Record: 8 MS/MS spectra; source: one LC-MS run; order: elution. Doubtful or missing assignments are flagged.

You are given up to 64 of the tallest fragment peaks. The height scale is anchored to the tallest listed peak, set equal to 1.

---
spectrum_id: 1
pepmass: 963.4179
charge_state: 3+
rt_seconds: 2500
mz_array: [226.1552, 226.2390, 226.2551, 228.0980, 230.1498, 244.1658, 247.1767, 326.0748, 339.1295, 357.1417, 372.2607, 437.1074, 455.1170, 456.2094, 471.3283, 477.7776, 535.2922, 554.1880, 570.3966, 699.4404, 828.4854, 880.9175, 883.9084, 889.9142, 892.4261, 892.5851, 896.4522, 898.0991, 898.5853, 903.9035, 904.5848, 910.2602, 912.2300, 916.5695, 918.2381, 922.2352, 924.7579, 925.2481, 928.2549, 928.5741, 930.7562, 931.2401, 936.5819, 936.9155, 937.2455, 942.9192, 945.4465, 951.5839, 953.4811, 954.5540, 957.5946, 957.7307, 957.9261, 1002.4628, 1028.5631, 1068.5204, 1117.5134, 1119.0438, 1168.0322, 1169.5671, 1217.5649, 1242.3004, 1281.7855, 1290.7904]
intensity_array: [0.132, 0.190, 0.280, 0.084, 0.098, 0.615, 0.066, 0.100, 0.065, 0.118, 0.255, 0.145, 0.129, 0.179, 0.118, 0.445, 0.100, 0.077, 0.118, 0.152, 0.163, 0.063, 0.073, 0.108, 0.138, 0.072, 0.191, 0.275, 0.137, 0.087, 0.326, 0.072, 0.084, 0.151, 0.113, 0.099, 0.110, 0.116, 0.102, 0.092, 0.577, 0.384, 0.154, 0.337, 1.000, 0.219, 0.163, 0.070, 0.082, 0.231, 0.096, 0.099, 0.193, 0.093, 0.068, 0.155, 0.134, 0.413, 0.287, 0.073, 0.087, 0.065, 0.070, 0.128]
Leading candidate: S(+79.97)GTEVTTENPS(+79.97)GEELQDPSQRPNKK
Estimated confidence: leaning
Other possibilities: SGT(+79.97)EVTTENPS(+79.97)GEELQDPSQRPNKK - doubtful
Identified fragments for the leading candidate: 228.10 b(3)-H3PO4, 326.07 b(3), 357.14 b(4)-H3PO4, 437.11 b(4)-H2O, 455.12 b(4), 456.21 b(5)-H3PO4, 477.78 y(8)^2, 535.29 y(9)^2, 554.19 b(5), 896.45 y(16)-H3PO4^2, 930.76 parent-H3PO4^3, 945.45 y(16)^2, 953.48 y(17)-H3PO4^2, 954.55 y(8), 1002.46 y(17)^2, 1068.52 y(19)-H3PO4^2, 1117.51 y(19)^2, 1119.04 y(20)-H3PO4^2, 1168.03 y(20)^2, 1217.56 y(21)^2

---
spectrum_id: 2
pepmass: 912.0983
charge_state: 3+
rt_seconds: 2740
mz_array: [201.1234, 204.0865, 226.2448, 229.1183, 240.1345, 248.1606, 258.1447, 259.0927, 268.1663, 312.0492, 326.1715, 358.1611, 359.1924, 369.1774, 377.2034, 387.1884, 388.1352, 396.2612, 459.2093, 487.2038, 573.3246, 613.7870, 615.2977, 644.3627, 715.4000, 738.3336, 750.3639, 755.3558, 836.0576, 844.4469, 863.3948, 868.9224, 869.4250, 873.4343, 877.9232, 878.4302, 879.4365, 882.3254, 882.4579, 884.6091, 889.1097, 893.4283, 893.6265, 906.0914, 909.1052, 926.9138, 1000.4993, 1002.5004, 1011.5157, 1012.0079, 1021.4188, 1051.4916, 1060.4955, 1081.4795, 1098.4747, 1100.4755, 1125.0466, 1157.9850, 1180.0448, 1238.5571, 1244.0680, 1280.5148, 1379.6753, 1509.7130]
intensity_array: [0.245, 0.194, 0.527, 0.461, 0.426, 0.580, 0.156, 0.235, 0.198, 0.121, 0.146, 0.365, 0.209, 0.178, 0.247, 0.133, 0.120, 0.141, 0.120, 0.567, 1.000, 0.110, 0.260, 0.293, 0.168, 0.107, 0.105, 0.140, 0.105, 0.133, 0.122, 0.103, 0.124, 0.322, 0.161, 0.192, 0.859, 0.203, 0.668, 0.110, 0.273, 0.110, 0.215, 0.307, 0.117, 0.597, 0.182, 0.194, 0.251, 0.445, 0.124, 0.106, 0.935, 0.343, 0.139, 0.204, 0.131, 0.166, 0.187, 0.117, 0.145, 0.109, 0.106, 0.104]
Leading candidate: VEEEKPAVPAAEEEKS(+79.97)SEAAPVETK
Estimated confidence: tentative
Other possibilities: VEEEKPAVPAAEEEKSS(+79.97)EAAPVETK - tentative
Identified fragments for the leading candidate: 201.12 a(2), 229.12 b(2), 240.13 int PAA, 248.16 y(2), 258.14 int EK, 259.09 int EE, 268.17 int PAV, 326.17 int PVE, 358.16 b(3), 359.19 y(3)-H2O, 369.18 int PAAE, 377.20 y(3), 387.19 int EEK, 388.14 int EEE, 396.26 int KPAV, 459.21 a(4), 487.20 b(4), 573.32 y(5), 613.79 y(11)^2, 615.30 b(5), 644.36 y(6), 715.40 y(7), 836.06 y(23)^3, 844.45 y(8), 877.92 y(17)-H3PO4^2, 878.43 y(17)-H3PO4^2 M+1, 879.44 parent-H3PO4^3, 882.46 b(8), 906.09 parent-H2O^3, 926.91 y(17)^2, 1000.50 y(10)-H3PO4, 1051.49 y(20)-H2O^2, 1060.50 y(20)^2, 1081.48 b(20)^2, 1098.47 y(10), 1244.07 b(23)^2, 1379.68 b(13)

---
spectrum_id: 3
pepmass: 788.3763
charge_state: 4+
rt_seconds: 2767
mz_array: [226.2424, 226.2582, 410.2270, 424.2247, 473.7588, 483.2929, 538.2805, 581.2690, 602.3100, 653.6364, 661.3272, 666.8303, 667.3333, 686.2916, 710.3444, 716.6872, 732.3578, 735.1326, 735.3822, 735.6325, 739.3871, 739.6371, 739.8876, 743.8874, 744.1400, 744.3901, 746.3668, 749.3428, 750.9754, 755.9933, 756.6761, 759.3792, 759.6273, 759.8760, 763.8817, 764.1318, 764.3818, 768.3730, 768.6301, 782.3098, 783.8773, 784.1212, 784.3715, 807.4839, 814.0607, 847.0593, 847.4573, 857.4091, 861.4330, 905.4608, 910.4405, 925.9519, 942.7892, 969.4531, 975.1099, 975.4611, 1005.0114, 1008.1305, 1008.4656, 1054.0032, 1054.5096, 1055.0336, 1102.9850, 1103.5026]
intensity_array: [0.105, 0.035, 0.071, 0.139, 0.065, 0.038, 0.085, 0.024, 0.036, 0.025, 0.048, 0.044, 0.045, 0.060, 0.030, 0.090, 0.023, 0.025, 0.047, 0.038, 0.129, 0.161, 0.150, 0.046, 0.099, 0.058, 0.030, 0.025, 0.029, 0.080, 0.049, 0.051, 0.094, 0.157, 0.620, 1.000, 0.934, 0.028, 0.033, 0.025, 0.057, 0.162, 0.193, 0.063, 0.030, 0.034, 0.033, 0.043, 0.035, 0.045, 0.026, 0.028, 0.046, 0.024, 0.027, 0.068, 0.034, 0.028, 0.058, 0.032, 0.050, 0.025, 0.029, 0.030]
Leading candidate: KVQEQPHVEQESAFSTRPS(+79.97)PARPVS(+79.97)AK
Estimated confidence: tentative
Other possibilities: KVQEQPHVEQESAFS(+79.97)TRPSPARPVS(+79.97)AK - doubtful; KVQEQPHVEQESAFST(+79.97)RPSPARPVS(+79.97)AK - doubtful; KVQEQPHVEQES(+79.97)AFSTRPSPARPVS(+79.97)AK - doubtful
Identified fragments for the leading candidate: 424.22 b(7)^2, 473.76 b(8)^2, 483.29 y(5)-H3PO4, 538.28 b(9)^2, 581.27 y(5), 602.31 b(10)^2, 661.33 b(17)^3, 666.83 b(11)^2, 667.33 b(11)^2 M+1, 710.34 b(12)^2, 749.34 b(19)^3, 763.88 parent-H3PO4^4, 764.13 parent-H3PO4^4 M+1, 764.38 parent-H3PO4^4 M+2, 783.88 parent-H2O^4, 784.12 parent-NH3^4, 784.37 parent-NH3^4 M+1, 807.48 y(8)-H3PO4, 857.41 b(22)^3, 905.46 y(8), 975.11 y(25)^3, 1008.13 y(26)^3, 1008.47 y(26)^3 M+1, 1054.00 y(19)-H3PO4^2, 1054.51 y(19)-H3PO4^2 M+1, 1102.99 y(19)^2

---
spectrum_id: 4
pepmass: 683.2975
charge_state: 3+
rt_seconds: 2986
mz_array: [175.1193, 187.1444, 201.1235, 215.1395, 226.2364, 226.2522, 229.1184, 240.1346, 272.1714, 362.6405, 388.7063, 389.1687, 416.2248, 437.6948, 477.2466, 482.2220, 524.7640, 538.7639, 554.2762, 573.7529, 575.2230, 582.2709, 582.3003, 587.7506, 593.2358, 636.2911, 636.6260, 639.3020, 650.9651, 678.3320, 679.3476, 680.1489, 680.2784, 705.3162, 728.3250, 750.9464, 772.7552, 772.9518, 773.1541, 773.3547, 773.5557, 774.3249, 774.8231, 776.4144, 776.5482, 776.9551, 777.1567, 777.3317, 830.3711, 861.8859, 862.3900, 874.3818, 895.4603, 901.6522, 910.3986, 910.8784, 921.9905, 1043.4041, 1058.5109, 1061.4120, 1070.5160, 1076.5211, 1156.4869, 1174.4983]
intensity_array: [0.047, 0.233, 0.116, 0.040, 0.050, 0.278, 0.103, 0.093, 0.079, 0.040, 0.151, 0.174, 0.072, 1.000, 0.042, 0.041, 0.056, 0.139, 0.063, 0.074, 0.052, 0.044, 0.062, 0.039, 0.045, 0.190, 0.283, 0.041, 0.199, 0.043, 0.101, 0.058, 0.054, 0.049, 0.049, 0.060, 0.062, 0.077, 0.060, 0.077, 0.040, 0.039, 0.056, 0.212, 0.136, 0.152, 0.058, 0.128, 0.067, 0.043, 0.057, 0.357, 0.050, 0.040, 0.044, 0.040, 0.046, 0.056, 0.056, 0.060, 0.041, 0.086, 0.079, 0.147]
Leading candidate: EKS(+79.97)PAPPC(+57.02)GGLPPPS(+79.97)PSGR
Estimated confidence: fairly confident
Other possibilities: none
Identified fragments: 175.12 y(1), 240.13 b(2)-H2O, 388.71 y(8)-H3PO4^2, 389.17 y(7)^2, 416.22 y(4), 437.69 y(8)^2, 482.22 b(10)-H3PO4^2, 538.76 b(11)-H3PO4^2, 575.22 b(5)-H2O, 582.27 int PPC(+57.02)GGL, 582.30 y(6)-H3PO4, 587.75 b(11)^2, 593.24 b(5), 679.35 y(7)-H3PO4, 680.28 y(6), 728.33 y(14)^2, 777.33 y(7), 874.38 y(8), 1043.40 b(10)-H2O, 1061.41 b(10), 1076.52 b(11)-H3PO4, 1156.49 b(11)-H2O, 1174.50 b(11)

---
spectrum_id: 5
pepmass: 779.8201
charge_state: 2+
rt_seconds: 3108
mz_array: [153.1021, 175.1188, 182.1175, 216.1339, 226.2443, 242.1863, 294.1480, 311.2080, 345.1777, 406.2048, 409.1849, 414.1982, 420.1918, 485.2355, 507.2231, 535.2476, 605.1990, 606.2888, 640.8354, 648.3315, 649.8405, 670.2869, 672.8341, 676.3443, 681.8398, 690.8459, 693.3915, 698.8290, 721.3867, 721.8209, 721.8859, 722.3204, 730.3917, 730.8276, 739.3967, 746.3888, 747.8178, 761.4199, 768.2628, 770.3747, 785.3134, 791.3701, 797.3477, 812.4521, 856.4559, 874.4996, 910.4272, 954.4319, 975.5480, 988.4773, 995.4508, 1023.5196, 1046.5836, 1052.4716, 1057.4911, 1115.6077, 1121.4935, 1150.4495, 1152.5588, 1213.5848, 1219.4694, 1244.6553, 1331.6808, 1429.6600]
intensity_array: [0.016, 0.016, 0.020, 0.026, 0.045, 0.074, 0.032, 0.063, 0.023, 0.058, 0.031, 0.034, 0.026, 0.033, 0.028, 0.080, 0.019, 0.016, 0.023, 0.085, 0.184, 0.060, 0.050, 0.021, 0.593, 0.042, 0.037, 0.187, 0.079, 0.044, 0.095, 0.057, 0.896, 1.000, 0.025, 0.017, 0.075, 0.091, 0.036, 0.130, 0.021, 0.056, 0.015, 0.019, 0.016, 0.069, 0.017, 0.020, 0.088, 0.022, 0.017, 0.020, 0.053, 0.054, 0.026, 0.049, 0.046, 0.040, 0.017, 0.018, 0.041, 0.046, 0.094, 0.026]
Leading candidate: KIS(+79.97)GPLDYSGS(+79.97)M(+15.99)K
Estimated confidence: leaning
Other possibilities: KIS(+79.97)GPLDYS(+79.97)GSM(+15.99)K - doubtful
Identified fragments for the leading candidate: 242.19 b(2), 294.15 y(2), 311.21 b(3)-H3PO4, 409.18 b(3), 420.19 y(4)-H3PO4, 507.22 y(5)-H3PO4, 605.20 y(5), 670.29 y(6)-H3PO4, 676.34 b(6), 693.39 b(7)-H3PO4, 730.83 parent-H3PO4^2, 747.82 parent-CH4SO^2, 768.26 y(6), 785.31 y(7)-H3PO4, 791.37 b(7), 856.46 b(8)-H3PO4, 954.43 b(8), 995.45 y(9)-H3PO4, 1052.47 y(10)-H3PO4, 1150.45 y(10), 1219.47 y(11)-H3PO4

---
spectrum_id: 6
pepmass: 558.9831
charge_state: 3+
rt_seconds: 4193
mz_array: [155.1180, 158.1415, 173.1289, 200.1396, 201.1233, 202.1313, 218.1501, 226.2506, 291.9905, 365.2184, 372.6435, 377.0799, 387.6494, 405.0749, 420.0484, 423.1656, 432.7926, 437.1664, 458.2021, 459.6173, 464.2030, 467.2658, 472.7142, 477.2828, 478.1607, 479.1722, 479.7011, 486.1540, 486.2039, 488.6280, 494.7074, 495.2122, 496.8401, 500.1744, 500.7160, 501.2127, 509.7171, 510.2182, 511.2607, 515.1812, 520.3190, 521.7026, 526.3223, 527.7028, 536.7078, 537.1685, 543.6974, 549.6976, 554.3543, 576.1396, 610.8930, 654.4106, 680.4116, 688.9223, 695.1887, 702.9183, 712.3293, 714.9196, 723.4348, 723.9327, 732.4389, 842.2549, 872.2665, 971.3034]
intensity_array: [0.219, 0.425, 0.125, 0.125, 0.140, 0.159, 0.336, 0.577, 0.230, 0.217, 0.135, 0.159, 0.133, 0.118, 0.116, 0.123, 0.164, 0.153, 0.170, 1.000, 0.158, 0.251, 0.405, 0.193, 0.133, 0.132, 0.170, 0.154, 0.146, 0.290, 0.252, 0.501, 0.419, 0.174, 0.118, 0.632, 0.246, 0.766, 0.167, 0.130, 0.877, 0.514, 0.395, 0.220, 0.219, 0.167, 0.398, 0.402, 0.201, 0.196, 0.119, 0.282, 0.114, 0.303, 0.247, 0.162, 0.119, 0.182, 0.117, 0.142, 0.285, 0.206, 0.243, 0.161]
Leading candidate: LSS(+79.97)SIDKPIRPLIR
Estimated confidence: fairly confident
Other possibilities: none
Identified fragments: 173.13 a(2), 201.12 b(2), 432.79 y(7)^2, 496.84 y(8)^2, 526.32 parent-H3PO4^3, 554.35 y(9)^2, 610.89 y(10)^2, 654.41 y(11)^2, 688.92 y(12)-H3PO4^2, 732.44 y(13)-H3PO4^2

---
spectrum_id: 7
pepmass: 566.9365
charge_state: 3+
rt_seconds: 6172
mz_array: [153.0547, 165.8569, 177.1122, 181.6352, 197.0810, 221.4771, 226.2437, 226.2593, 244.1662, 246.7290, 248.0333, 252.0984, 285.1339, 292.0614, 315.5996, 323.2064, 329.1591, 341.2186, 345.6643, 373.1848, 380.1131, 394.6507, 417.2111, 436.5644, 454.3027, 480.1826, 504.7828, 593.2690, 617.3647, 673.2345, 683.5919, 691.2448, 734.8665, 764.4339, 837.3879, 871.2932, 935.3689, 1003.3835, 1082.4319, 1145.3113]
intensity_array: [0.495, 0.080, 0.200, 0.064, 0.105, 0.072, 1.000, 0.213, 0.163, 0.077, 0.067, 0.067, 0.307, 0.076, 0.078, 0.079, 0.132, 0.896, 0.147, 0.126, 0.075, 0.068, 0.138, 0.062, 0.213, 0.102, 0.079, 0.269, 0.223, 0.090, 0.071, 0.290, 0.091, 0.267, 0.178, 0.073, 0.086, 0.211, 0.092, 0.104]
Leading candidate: S(+79.97)TGHDLPFFYLPPK
Estimated confidence: leaning
Other possibilities: ST(+79.97)GHDLPFFYLPPK - doubtful
Identified fragments for the leading candidate: 244.17 y(2), 323.21 y(3)-H2O, 341.22 y(3), 345.66 b(7)-H3PO4^2, 394.65 b(7)^2, 454.30 y(4), 480.18 b(5)-H3PO4, 504.78 y(8)^2, 593.27 b(6)-H3PO4, 617.36 y(5), 673.23 b(6)-H2O, 691.24 b(6), 764.43 y(6), 837.39 b(8)-H3PO4, 935.37 b(8), 1082.43 b(9)

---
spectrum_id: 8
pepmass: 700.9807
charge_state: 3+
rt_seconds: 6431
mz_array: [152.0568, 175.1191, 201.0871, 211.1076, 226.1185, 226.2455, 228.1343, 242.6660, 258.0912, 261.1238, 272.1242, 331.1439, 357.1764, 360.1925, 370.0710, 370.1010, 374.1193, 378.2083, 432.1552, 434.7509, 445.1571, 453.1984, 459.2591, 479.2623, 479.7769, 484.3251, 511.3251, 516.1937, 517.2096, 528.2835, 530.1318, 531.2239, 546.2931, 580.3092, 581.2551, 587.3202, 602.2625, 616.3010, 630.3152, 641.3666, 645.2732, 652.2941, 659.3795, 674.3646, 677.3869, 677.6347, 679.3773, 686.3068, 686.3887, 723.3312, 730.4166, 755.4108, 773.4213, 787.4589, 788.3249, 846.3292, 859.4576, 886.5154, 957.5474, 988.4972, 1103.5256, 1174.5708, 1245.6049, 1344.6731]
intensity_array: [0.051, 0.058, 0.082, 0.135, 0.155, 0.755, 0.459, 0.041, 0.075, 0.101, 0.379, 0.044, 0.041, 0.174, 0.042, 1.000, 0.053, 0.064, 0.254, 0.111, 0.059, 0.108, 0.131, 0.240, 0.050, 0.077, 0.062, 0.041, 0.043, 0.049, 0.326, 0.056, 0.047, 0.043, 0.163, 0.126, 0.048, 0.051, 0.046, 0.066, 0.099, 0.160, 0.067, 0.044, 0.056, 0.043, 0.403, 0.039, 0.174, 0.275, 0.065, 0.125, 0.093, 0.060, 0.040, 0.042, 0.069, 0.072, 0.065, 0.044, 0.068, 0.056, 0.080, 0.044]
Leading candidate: VQPYVVSLAEEDAAVC(+57.02)PSS(+79.97)
Estimated confidence: leaning
Other possibilities: VQPYVVSLAEEDAAVC(+57.02)PS(+79.97)S - doubtful
Identified fragments for the leading candidate: 201.09 int AE, 211.11 b(2)-NH3, 226.12 int QP, 228.13 b(2), 258.09 int C(+57.02)P, 261.12 int PY, 272.12 y(3)-H3PO4, 331.14 int AVC(+57.02), 357.18 int DAAV, 360.19 int PYV, 370.10 y(3), 374.12 int EED, 432.16 y(4)-H3PO4, 445.16 int AEED, 459.26 int PYVV, 530.13 y(4), 531.22 y(5)-H3PO4, 546.29 int PYVVS, 587.32 b(5), 602.26 y(6)-H3PO4, 659.38 int PYVVSL, 686.39 b(6), 755.41 b(7)-H2O, 773.42 b(7), 788.32 y(8)-H3PO4, 886.52 b(8), 957.55 b(9)

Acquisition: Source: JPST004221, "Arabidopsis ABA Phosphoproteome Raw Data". Sampled organism(s): Arabidopsis thaliana. The study tracks how the Arabidopsis phosphoproteome responds to abscisic acid over time in shoots and roots. Two-week-old wild-type Col-0 seedlings were treated with 50 µM ABA for 0, 15, 30 and 90 min, with three independent biological replicates per condition. The sample: strain: Col-0; genotype: wild type; material: shoot; treatment: abscisic acid (ABA); dose: 50 µM; time: 90 min; extract: phosphopeptide enrichment (HAMMOC). Proteolysis was carried out with trypsin. Instrument: Q Exactive, HCD.